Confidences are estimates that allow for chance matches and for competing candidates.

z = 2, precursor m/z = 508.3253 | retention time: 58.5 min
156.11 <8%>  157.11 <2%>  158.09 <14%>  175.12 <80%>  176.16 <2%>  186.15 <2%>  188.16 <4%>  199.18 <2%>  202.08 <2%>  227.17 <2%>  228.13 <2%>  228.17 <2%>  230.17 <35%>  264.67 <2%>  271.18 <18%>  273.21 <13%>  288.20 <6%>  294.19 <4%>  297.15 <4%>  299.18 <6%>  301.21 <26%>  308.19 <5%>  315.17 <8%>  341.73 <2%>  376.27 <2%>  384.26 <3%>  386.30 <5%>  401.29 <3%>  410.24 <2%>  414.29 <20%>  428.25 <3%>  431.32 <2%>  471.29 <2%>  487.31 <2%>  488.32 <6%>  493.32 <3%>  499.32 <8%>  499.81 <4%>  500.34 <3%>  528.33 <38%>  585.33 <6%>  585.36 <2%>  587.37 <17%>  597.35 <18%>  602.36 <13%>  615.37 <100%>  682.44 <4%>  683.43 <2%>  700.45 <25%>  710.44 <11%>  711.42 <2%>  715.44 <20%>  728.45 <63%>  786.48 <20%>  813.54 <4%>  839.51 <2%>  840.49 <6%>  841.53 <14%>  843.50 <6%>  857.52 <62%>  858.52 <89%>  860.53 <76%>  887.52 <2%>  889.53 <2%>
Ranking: {"(+229.16)-AINSLLR": 0.80, "(+229.16)-ALNSLLR": 0.20}
Mass alone cannot separate the I and L versions.
Observed mass: 1014.636 Da
Marked peaks (first sequence):
- y1-H2O+, 157.11
- y1-NH3+, 158.09
- y1+, 175.12
- internal LL-CO, 199.18
- internal NS, 202.08
- internal LL, 227.17
- internal IN, 228.13
- intact tag, 230.17
- y2-NH3+, 271.18
- a1+, 273.21
- y2+, 288.20
- internal INS-H2O, 297.15
- b1+, 301.21
- internal INS, 315.17
- y3-NH3+, 384.26
- a2+, 386.30
- y3+, 401.29
- b2+, 414.29
- internal INSL, 428.25
- y4-NH3+, 471.29
- y4+, 488.32
- parent-H2O++, 499.32
- parent-NH3++, 499.81
- a3+, 500.34
- b3+, 528.33
- y5-NH3+, 585.33
- a4+, 587.37
- b4-H2O+, 597.35
- y5+, 602.36
- b4+, 615.37
- a5+, 700.45
- b5-H2O+, 710.44
- b5-NH3+, 711.42
- y6+, 715.44
- b5+, 728.45
- a6+, 813.54
- b6+, 841.53

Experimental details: In terms of species, the sample is from Drosophila melanogaster. Sample conditions: run type: fraction series; strain: w1118; material: thorax (skeletal muscle), male; mixed conditions: age 1 week and 8 weeks; fraction: 4. Enzyme used for proteolysis: trypsin. Run on Orbitrap Fusion, fragmented with HCD.